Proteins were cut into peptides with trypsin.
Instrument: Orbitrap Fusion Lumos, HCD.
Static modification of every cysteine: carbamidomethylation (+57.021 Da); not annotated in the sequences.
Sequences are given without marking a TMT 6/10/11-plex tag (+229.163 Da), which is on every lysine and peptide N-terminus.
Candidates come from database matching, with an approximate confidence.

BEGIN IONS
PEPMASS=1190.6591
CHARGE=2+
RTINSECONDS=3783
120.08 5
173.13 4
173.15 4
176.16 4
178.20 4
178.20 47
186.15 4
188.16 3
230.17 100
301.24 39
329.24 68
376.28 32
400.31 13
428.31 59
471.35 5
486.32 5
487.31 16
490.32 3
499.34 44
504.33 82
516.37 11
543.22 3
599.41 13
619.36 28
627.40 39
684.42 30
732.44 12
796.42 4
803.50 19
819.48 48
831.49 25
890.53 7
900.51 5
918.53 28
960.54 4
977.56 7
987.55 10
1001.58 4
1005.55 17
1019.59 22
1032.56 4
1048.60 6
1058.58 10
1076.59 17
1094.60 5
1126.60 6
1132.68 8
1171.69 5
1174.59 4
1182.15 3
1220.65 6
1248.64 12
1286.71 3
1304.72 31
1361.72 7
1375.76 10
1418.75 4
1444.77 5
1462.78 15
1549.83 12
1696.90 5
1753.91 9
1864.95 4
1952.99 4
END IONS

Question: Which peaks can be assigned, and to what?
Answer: 376.28 (y1), 504.33 (y2), 619.36 (y3), 732.44 (y4), 819.48 (y5), 1019.59 (y7), 1132.68 (y8), 1304.72 (y10), 1375.76 (y11), 1549.83 (y13), 1696.90 (y14), 1753.91 (y15), 329.24 (b1), 428.31 (b2), 499.34 (b3), 627.40 (b4), 684.42 (b5), 831.49 (b6), 918.53 (b7), 1005.55 (b8), 1076.59 (b9), 1248.64 (b11), 1361.72 (b12), 1462.78 (b13), 486.32 (y2-H2O), 487.31 (y2-NH3), 1001.58 (y7-H2O), 1171.69 (y9-H2O), 1286.71 (y10-H2O), 1864.95 (y16-NH3), 900.51 (b7-H2O), 987.55 (b8-H2O), 1058.58 (b9-H2O), 1174.59 (b10-NH3), 1444.77 (b13-H2O), 301.24 (a1), 400.31 (a2), 471.35 (a3), 599.41 (a4), 803.50 (a6), 890.53 (a7), 977.56 (a8), 1048.60 (a9), 1220.65 (a11), 1182.15 (parent-NH3 2+), 120.08 (imm(F)), 230.17 (cleaved tag)

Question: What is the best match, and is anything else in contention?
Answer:
#1 VVAQGFSSAN[Deamidated]GITVSLDQK (confidence 98%)

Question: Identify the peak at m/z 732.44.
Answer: The peak at m/z 732.44 is assigned to y4, which represents the last 4 residues (LDQK), charge 1+.